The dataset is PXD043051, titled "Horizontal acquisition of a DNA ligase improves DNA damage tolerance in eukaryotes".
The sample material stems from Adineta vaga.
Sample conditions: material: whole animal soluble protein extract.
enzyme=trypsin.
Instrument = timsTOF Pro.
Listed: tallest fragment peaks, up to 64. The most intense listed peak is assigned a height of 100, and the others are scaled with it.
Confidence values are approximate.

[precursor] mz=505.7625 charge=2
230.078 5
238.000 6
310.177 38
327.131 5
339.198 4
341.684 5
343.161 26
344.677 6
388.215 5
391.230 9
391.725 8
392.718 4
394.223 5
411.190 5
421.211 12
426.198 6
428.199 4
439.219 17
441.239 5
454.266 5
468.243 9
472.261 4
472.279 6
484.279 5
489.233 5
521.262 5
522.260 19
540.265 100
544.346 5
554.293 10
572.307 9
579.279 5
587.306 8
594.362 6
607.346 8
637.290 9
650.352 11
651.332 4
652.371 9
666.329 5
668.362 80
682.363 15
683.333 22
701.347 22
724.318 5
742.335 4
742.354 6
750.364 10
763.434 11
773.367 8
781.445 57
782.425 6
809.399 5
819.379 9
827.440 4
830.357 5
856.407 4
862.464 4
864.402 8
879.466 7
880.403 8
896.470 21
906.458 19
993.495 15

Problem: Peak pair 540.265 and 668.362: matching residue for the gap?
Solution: Spacing 128.097 -> lysine (K), residue mass 128.095.

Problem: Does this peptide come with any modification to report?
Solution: None to report.

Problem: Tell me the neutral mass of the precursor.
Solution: 1009.510 Da, obtained as 2 × (m/z − 1.00728).

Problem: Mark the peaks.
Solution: 540.27 -> y4, 668.36 -> y5, 781.45 -> y6, 310.18 -> y2, 343.16 -> b3, 683.33 -> b6-H2O, 701.35 -> b6, 896.47 -> y7, 522.26 -> y4-H2O, 439.22 -> y3, 421.21 -> y3-H2O, 650.35 -> y5-H2O, 763.43 -> y6-H2O, 554.29 -> b5-H2O, 391.23 -> y6 2+, 572.31 -> b5, 864.40 -> b7, 472.28 -> int(LKTE), 230.08 -> b2, 651.33 -> y5-NH3

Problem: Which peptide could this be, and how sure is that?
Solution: NDLKTEYK
Match confidence: very high, 99%

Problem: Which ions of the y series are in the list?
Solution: y2, y3, y4, y5, y6 and y7.